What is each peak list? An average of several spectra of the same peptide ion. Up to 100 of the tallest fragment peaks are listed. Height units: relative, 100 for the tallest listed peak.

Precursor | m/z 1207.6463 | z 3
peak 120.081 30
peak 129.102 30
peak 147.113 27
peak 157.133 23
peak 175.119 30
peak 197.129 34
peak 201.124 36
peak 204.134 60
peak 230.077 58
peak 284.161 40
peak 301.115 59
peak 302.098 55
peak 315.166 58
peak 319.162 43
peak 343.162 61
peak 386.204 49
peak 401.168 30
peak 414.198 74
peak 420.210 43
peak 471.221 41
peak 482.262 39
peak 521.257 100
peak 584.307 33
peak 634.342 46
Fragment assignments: 147.113 = y_1, 204.134 = y_2, 319.162 = y_3, 420.210 = y_4, 521.257 = y_5, 634.342 = y_6, 230.077 = b_3, 343.162 = b_4, 414.198 = b_5, 584.307 = b_7, 129.102 = y_1-H2O, 315.166 = a_4, 386.204 = a_5, 197.129 = int(PV), 201.124 = int(LS), 284.161 = int(SPV), 302.098 = int(GDE), 401.168 = int(GDEV), 120.081 = Imm-F
Putative peptide: GGDIALGIGDEVLSPVM(+15.99)FPVLHQLLGQTLITTDGK [probable]
Modified residues: oxidation on M17
Chemical formula: C162H266N40O51S
Theoretical neutral mass: 3619.9171 Da
Intensity explained: 83%
Bond coverage: 10 of 34
Source protein: Peptidase T (pepT, P29745)
Position in protein: 100-134
Taxon: Escherichia coli

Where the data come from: The sample material stems from Escherichia coli. Fragmentation type: HCD.